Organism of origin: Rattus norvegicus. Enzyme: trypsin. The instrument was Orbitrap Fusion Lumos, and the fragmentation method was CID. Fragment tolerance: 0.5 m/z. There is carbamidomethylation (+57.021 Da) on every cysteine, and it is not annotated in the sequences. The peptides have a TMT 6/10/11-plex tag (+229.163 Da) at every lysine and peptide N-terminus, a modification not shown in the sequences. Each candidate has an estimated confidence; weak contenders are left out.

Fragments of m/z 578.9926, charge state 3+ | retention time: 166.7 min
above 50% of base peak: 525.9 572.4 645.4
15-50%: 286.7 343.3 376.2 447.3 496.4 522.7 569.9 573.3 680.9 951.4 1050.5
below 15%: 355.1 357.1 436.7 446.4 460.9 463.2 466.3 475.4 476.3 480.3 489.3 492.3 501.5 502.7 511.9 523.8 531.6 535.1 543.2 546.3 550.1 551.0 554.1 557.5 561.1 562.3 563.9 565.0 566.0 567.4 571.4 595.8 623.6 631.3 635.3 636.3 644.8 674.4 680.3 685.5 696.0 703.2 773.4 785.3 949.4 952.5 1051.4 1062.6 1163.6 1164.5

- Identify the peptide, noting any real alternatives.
  FSEDADGVLPVK, probability 99%

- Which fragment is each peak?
  y3^2 286.7 | y4^2 343.3 | y1 376.2 | b2-H2O 446.4 | b6^2 or b2-NH3 447.3 | y2 475.4 | b8^2 525.9 | y3 572.4 | y3+i 573.3 | y4 685.5 | b7 951.4 | b7+i 952.5 | b8 1050.5 | b8+i 1051.4 | b9 1163.6 | b9+i 1164.5

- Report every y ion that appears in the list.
  y1, y2, y3 and y4.

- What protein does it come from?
  Rab3 GTPase-activating protein non-catalytic subunit (Rab3gap2, Q5U1Z0), residues 698 to 709 (other genes whose proteins hold it: 1).

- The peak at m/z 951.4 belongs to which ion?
  m/z 951.4 is labelled b7, which refers to the first 7 residues (FSEDADG), charge 1+.

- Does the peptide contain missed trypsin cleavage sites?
  Count: 0.